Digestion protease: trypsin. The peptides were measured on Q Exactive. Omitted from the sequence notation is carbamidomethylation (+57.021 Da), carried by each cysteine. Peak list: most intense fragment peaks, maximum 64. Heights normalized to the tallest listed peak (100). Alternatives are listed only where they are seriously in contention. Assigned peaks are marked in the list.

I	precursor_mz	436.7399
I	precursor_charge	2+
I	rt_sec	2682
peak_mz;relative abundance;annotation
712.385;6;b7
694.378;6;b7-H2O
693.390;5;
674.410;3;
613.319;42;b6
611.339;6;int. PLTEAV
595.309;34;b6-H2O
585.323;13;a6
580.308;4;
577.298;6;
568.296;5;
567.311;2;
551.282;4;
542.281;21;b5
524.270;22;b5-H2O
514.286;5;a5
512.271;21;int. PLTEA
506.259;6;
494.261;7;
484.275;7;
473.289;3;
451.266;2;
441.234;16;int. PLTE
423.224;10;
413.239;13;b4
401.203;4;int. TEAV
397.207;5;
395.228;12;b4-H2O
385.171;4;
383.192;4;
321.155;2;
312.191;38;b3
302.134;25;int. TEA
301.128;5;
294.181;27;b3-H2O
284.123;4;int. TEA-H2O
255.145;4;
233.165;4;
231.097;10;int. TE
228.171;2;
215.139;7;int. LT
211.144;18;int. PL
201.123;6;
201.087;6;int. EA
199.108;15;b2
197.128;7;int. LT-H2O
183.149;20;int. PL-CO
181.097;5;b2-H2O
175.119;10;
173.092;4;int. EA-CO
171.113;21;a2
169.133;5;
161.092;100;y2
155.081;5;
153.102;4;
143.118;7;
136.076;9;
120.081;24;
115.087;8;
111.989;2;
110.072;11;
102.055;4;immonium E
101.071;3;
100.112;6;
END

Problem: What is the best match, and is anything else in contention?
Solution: TPLTEAVAA
Assignment confidence: confident

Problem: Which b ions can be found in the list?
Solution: b2, b3, b4, b5, b6 and b7.